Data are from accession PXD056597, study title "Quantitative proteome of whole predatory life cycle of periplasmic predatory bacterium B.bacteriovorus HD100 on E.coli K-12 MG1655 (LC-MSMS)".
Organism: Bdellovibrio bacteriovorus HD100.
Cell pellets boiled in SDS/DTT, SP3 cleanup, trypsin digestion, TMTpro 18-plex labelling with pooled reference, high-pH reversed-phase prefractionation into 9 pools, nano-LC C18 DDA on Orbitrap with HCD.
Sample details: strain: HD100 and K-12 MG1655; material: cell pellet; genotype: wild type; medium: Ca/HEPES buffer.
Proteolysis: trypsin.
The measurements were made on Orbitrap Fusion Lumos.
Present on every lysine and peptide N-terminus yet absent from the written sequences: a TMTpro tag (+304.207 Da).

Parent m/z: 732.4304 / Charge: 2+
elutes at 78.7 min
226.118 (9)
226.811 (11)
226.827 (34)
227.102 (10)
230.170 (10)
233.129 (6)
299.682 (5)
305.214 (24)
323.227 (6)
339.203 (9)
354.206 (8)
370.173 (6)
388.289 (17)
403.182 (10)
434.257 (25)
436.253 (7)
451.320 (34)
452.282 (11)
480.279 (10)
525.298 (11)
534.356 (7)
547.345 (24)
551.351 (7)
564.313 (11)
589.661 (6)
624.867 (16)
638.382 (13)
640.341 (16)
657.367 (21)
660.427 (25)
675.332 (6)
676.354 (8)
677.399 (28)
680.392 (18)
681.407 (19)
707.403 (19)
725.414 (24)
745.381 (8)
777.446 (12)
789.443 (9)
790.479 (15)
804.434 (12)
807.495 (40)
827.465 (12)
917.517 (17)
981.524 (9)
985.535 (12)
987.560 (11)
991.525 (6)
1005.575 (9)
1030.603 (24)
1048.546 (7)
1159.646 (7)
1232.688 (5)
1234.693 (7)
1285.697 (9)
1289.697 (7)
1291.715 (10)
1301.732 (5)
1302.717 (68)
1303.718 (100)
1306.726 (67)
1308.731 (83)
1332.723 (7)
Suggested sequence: EILFPQLSGR - good, 90%
Precursor error: -0.4 ppm
Intensity explained: 21%
Backbone bonds with an ion: 4 of 9
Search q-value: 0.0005
Species: Bdellovibrio bacteriovorus
Residues the ladder does not order: P5-R10
Labelled peaks:
226.118 (9) ?
226.811 (11) ?
226.827 (34) ?
227.102 (10) ?
230.170 (10) ?
233.129 (6) ?
299.682 (5) ?
305.214 (24) whole tag
323.227 (6) ?
339.203 (9) ?
354.206 (8) ?
370.173 (6) ?
388.289 (17) ?
403.182 (10) ?
434.257 (25) b1
436.253 (7) ?
451.320 (34) ?
452.282 (11) ?
480.279 (10) ?
525.298 (11) ?
534.356 (7) ?
547.345 (24) b2
551.351 (7) ?
564.313 (11) ?
589.661 (6) ?
624.867 (16) ?
638.382 (13) ?
640.341 (16) y6-17
657.367 (21) y6
660.427 (25) b3
675.332 (6) ?
676.354 (8) ?
677.399 (28) ?
680.392 (18) ?
681.407 (19) ?
707.403 (19) ?
725.414 (24) ?
745.381 (8) ?
777.446 (12) ?
789.443 (9) ?
790.479 (15) ?
804.434 (12) y7
807.495 (40) b4
827.465 (12) ?
917.517 (17) y8
981.524 (9) ?
985.535 (12) ?
987.560 (11) ?
991.525 (6) ?
1005.575 (9) ?
1030.603 (24) y9
1048.546 (7) ?
1159.646 (7) ?
1232.688 (5) ?
1234.693 (7) ?
1285.697 (9) ?
1289.697 (7) ?
1291.715 (10) ?
1301.732 (5) ?
1302.717 (68) ?
1303.718 (100) ?
1306.726 (67) ?
1308.731 (83) ?
1332.723 (7) ?